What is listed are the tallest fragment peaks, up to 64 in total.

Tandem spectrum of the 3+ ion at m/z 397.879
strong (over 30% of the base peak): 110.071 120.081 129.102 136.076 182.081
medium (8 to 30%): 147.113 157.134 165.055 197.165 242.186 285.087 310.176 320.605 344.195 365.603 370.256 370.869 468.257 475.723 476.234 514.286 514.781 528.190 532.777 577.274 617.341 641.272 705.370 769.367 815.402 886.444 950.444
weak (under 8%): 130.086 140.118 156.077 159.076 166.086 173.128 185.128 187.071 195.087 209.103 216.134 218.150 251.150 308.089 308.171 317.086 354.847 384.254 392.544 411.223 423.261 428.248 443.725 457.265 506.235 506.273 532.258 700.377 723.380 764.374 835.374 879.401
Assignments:
182.081  y1 +Y
310.176  y2 +K
423.261  y3 +L
617.341  y5 +GH
764.374  y6 +M[Oxidation]
879.401  y7 +D
950.444  y8 +A
475.723  y8++
242.186  b2 +KI
428.248  b4 +AD
769.367  b7 +M[Oxidation]GH
700.377  y6-CH4SO
815.402  y7-CH4SO
886.444  y8-CH4SO
443.725  y8-CH4SO++
411.223  b4-NH3
705.370  b7-CH4SO
308.171  int(GHL)
110.071  H immonium
136.076  Y immonium
Proposed sequence: KIADM[Oxidation]GHLKY
Probability correct: 99%
Modified residues: oxidation on M5
Molecular formula: C53H86N14O15S
Calculated mass: 1190.6118 Da
Cleavages seen: 7 of 9
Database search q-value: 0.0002
From protein: Proliferating cell nuclear antigen (PCNA, P12004)
Position in protein: 240-249
Measured neutral mass: 1190.615 Da
Order not fixed by the main ion series: K1-I2, G6-H7

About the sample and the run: Species of origin: Homo sapiens. Recorded for this sample: extract: HLA-I bound peptides (immunoprecipitation). Digestion enzyme: none used. The instrument was Orbitrap Fusion Lumos, and the fragmentation method was HCD.